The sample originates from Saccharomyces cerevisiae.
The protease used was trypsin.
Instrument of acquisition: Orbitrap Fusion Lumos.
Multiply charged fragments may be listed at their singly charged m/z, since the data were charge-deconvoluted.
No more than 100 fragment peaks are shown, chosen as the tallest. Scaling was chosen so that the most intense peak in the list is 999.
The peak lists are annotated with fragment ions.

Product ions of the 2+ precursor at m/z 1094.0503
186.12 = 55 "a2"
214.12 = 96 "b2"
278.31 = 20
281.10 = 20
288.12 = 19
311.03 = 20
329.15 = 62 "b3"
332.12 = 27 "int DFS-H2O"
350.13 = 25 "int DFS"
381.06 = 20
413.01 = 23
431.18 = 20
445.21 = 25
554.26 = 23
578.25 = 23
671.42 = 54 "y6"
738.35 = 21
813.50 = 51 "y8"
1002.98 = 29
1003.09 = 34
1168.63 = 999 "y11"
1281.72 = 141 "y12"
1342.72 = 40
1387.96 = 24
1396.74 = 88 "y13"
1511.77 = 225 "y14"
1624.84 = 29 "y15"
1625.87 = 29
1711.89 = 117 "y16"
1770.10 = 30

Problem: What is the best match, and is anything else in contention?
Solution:
* NVDFSIDDIPEEAAALQAIR	0.99

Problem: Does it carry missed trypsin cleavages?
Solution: No missed cleavages.

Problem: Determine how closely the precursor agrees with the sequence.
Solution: The calculated m/z equals 1094.0500; accordingly, the error equals +0.2 ppm.

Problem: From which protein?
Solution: Protein SGM1 (SGM1, P47166), residues 545 to 564.